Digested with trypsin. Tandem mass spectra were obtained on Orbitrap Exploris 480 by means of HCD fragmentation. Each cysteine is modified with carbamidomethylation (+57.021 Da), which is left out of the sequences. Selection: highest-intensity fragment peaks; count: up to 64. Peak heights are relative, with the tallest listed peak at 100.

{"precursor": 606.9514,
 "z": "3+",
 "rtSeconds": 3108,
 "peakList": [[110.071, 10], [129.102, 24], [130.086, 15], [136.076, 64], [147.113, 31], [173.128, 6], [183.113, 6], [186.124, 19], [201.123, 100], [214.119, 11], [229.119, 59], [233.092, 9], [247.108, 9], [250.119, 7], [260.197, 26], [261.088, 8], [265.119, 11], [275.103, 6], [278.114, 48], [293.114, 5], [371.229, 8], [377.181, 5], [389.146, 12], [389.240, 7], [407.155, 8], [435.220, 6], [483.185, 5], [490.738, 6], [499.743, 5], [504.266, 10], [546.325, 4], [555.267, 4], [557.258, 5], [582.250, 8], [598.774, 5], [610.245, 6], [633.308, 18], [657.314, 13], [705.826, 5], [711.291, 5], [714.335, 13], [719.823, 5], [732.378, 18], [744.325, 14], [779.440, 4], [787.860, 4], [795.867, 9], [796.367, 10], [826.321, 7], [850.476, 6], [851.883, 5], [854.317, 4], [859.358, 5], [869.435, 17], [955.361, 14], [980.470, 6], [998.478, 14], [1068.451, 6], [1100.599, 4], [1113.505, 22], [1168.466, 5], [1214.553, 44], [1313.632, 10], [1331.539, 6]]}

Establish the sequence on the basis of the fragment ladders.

Precursor m/z 606.9514, charge 3+, neutral mass 1817.832 Da.

From a start of water plus a proton (19.018), the y ions read from the C-terminal end:
y1 147.113: +128.095 = K
y2 260.197: +113.084 = L/I
y3 389.240: +129.043 = E
y4 504.266: +115.026 = D
y5 633.308: +129.042 = E
y6 732.378: +99.070 = V
y7 869.435: +137.057 = H
y8 998.478: +129.043 = E
y9 1113.505: +115.027 = D
y10 1214.553: +101.048 = T
y11 1313.632: +99.079 = V
From the end of the y ladder to the whole peptide (MH+): 505.21 = a gap (residues unknown)

So far the sequence reads {505.21}VTDEHVEDELK, with masses in place of the unread parts. L is written for L/I.

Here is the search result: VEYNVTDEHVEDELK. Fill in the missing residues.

VEYN accounts for the 505.21 gap (calc. 505.217).
Whole peptide: calculated 1817.832 Da, measured 1817.832.

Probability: 99%
Ion assignments:
  201.12 a(2)
  136.08 immonium Y
  229.12 b(2)
  278.11 internal-YN
  1214.55 y(10)
  147.11 y(1)
  260.20 y(2)
  129.10 y(1)-H2O
  1113.51 y(9)
  186.12 internal-NV-CO
  633.31 y(5)
  732.38 y(6)
  869.44 y(7)
  130.09 y(1)-NH3
  998.48 y(8)
  657.31 y(11)^2
  714.34 y(12)^2
  389.15 internal-EYN-H2O
  265.12 internal-EY-CO
  214.12 internal-NV
  796.37 y(13)^2 M+1
  1313.63 y(11)
  110.07 immonium H
  504.27 y(4)
  795.87 y(13)^2
  407.16 internal-EYN
  371.23 y(3)-H2O
  250.12 internal-YN-CO
  389.24 y(3)
  490.74 y(8)-H2O^2
  980.47 y(8)-H2O
  435.22 y(7)^2
  275.10 internal-EY-H2O
  293.11 internal-EY
  705.83 y(12)-NH3^2
  483.19 internal-TDEH
  377.18 internal-YNV
  499.74 y(8)^2
  598.77 y(10)-H2O^2
  851.88 y(14)-NH3^2
  557.26 y(9)^2